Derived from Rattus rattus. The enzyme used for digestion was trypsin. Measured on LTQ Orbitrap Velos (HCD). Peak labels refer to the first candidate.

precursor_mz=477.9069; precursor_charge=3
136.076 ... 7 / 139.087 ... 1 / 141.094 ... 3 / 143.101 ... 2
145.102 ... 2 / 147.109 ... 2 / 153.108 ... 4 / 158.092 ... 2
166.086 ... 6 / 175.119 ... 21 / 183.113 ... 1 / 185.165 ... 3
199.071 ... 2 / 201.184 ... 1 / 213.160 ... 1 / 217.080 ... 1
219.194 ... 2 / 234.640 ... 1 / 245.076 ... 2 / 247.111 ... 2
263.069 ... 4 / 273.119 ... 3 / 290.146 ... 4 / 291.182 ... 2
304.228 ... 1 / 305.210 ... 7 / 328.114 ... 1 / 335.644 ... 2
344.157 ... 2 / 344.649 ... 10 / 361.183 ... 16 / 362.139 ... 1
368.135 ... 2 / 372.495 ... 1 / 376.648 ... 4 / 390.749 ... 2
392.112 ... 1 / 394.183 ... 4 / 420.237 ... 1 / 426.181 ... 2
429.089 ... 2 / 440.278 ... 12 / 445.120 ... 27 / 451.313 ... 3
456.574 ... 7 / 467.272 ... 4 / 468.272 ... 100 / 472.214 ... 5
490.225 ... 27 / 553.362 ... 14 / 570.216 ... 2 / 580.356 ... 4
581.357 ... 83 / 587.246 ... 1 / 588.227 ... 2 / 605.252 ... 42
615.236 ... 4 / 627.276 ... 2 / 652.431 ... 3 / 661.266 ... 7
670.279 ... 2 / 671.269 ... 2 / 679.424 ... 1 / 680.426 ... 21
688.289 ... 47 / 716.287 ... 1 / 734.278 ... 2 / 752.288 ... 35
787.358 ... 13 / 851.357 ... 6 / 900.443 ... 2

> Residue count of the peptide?
The peptide has 9 residues.

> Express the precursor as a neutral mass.
1430.699 Da, where the mass equals 3 times (m/z − 1.00728).

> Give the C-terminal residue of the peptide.
Arginine (R).

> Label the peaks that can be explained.
immonium Y (136.076); y1-NH3 (158.092); y1 (175.119); internal-LV-CO (185.165); internal-LV (213.160); internal-DE-CO (217.080); internal-DE (245.076); internal-VM[Oxidation] (247.111); internal-M[Oxidation]D (263.069); y2-NH3 (273.119); y2 (290.146); intact tag (305.210); y3-NH3 (344.157); y6-CH4SO^2 (344.649); y3 (361.183); internal-VM[Oxidation]D (362.139); y6-NH3^2 (368.135); y6^2 (376.648); internal-M[Oxidation]DE (392.112); y7-CH4SO^2 (394.183); y7^2 (426.181); a1 (440.278); precursor-CH4SO^3 (456.574); b1 (468.272); y4-H2O (472.214); y4 (490.225); a2 (553.362); b2 (581.357); y5-H2O (587.246); y5-NH3 (588.227); y5 (605.252); a3 (652.431); b3 (680.426); y6-CH4SO (688.289); y6-H2O (734.278); y6 (752.288); y7-CH4SO (787.358); y7 (851.357); y8-CH4SO (900.443)

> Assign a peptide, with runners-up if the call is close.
{"[iTRAQ8plex]-YLVM[Oxidation]DEADR": "99%"}

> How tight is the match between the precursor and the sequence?
We calculate m/z 477.9079, so the error is -2.1 ppm.

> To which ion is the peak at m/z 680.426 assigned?
At m/z 680.426: b3, corresponding to the first 3 residues (YLV), charge 1+.

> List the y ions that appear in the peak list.
y1, y2, y3, y4, y5, y6 and y7.